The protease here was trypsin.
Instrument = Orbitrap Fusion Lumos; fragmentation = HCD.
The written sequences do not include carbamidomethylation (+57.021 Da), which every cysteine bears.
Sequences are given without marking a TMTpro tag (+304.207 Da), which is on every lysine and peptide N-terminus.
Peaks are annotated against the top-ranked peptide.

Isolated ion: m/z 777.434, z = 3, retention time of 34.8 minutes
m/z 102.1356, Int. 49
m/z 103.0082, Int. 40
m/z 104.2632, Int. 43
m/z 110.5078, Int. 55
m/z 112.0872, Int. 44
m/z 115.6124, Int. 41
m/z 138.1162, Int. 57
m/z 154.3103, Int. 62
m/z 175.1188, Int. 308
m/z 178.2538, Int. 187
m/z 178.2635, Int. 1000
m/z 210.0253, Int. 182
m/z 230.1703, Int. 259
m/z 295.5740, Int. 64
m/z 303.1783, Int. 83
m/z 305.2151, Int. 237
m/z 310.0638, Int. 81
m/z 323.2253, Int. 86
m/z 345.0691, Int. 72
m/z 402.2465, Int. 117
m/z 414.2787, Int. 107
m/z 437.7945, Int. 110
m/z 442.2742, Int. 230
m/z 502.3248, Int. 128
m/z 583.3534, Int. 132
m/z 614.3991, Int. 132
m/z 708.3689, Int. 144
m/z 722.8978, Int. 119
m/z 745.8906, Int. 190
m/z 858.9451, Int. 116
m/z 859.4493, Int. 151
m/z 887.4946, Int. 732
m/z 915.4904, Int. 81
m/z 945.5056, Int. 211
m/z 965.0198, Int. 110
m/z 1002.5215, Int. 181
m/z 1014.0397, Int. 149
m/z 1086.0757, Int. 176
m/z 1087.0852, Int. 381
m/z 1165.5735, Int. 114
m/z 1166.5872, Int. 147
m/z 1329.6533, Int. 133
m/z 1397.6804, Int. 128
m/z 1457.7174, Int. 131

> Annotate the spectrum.
y9: 887.49
y1: 175.12
intact tag: 305.22
b1: 442.27
y10: 1002.52
b9++ iso1: 859.45
b4++: 583.35
y6: 614.40
y4: 402.25
b9++: 858.95
b11++: 965.02
b2++: 437.79
a1: 414.28
y3: 303.18
b10++: 915.49
immonium R-NH3: 112.09

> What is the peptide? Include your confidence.
HKQYYDGSEIVVAGR 0.99

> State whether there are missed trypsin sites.
n = 1; after K2.

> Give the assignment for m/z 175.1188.
m/z: 175.1188 | Ion: y1 | Description: the last residue (R), charge 1+

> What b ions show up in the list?
b1, b2, b4, b9, b10 and b11.